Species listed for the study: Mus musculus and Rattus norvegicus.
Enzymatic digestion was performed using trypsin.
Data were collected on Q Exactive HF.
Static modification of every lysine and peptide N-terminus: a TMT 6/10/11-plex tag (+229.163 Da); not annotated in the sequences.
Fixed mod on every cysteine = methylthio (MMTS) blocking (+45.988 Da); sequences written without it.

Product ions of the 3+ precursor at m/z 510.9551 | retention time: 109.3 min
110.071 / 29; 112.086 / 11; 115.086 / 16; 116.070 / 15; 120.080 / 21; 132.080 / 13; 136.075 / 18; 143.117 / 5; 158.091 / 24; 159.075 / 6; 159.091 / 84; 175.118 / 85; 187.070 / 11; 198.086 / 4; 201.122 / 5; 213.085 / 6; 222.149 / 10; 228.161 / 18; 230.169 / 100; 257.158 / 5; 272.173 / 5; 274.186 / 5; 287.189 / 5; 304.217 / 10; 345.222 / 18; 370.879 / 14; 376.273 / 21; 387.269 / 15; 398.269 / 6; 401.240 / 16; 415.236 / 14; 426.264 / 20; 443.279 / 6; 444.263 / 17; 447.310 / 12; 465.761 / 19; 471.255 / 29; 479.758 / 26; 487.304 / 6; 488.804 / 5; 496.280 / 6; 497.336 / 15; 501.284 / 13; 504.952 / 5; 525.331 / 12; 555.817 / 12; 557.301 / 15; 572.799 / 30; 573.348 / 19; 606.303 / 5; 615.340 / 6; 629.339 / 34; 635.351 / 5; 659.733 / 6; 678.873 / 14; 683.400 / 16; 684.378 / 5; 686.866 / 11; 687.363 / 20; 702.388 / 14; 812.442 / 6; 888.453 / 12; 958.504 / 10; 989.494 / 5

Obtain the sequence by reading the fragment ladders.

The 3+ precursor at m/z 510.9551 corresponds to a neutral mass of 1529.843 Da.

Reading the y ions from the C-terminus, with water plus a proton (19.018) as the start:
y1 175.118: +156.100 = R
y2 274.186: +99.068 = V
y3 387.269: +113.083 = L/I
y4 573.348: +186.079 = W
y5 702.388: +129.040 = E
y ion 888.453: +186.065 = a gap that fits W, or A + D, or E + G (order open)
y ion 989.494: +101.041 = T
Step from the last y ion to MH+: 541.36 = a mass that would fit R + R, after taking off the terminal +229.16

b ladder (N-terminus first), start = proton (1.007):
b1 287.189: +286.182 = G with the terminal +229.16
b ion 958.504: +671.315 = a gap that this step does not resolve

The complement of y 989.494 lies 255.18 from b 287.189: a gap that fits R + V (order open)

That gives G<255.18>T<186.065>EWLVR; these steps do not settle the rest. I and L are not distinguished.

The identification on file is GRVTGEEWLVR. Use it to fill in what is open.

- RV: calculated 255.170, observed 255.18
- GE: calculated 186.064, observed 186.065
The whole peptide comes to 1529.852 Da, against 1529.843 measured.

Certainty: high, 99%
Peak identities: 230.17 [intact tag] | 175.12 [y1] | 159.09 [imm. W] | 629.34 [b9(2+)] | 572.80 [b8(2+)] | 479.76 [b7(2+)] | 158.09 [y1-17] | 426.26 [b2-17] | 573.35 [y4] | 683.40 [b5-17] | 387.27 [y3] | 415.24 [b6(2+)] | 702.39 [y5] | 678.87 [b10(2+)] | 525.33 [b3-17] | 888.45 [y7] | 112.09 [imm. R-17] | 187.07 [int. GE] | 222.15 [b2(2+)] | 958.50 [b7] | 812.44 [b6-17] | 159.08 [int. TG] | 257.16 [y2-17] | 274.19 [y2] | 684.38 [y5-18] | 989.49 [y8] | 201.12 [int. VT] | 287.19 [b1] | 504.95 [prec-18(3+)]